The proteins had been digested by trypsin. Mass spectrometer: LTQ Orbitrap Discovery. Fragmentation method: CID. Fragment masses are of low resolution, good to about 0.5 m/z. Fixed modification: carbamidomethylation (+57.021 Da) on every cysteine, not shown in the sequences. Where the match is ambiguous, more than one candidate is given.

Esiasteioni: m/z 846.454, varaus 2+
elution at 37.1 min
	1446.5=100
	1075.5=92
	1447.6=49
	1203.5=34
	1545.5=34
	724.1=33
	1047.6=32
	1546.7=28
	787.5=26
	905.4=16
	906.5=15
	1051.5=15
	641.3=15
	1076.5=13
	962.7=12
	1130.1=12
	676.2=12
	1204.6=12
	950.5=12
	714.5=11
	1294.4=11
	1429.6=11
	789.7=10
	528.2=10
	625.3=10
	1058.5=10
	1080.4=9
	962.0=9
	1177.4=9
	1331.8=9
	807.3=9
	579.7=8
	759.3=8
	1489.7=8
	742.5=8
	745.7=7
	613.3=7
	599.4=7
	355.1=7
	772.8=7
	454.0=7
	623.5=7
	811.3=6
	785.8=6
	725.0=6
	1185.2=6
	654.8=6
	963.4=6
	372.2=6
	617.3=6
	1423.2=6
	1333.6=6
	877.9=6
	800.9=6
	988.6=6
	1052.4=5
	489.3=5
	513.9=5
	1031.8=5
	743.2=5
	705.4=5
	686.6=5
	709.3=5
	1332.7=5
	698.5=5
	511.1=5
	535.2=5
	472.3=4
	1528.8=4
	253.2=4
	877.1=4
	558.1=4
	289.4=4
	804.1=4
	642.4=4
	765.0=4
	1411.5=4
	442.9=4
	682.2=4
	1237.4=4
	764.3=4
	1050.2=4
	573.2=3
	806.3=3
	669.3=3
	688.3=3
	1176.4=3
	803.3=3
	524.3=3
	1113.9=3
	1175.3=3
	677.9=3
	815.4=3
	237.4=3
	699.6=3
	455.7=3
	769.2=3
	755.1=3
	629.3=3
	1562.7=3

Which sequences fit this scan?
IRQGWTYGIQQDVK
P(correct): 0.99

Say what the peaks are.
253.2: b(2)-17, 489.3: y(4), 613.3: a(5), 617.3: y(5), 641.3: b(5), 642.4: b(5) M+1, 714.5: a(6), 724.1: b(12)^2+, 742.5: b(6), 787.5: y(7), 905.4: b(7), 950.5: y(8), 962.7: b(8), 1051.5: y(9), 1052.4: y(9) M+1, 1058.5: b(9)-17, 1075.5: b(9), 1076.5: b(9) M+1, 1203.5: b(10), 1204.6: b(10) M+1, 1237.4: y(10), 1294.4: y(11), 1331.8: b(11), 1332.7: b(11) M+1, 1429.6: b(12)-17, 1446.5: b(12), 1447.6: b(12) M+1, 1528.8: b(13)-17, 1545.5: b(13), 1546.7: b(13) M+1

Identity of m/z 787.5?
Ion: y(7). m/z: 787.5. Corresponds to the last 7 residues (GIQQDVK), charge 1+.

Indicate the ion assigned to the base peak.
mz=1446.5; ion=b(12); description=the first 12 residues (IRQGWTYGIQQD), charge 1+

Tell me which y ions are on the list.
y4, y5, y7, y8, y9, y10 and y11.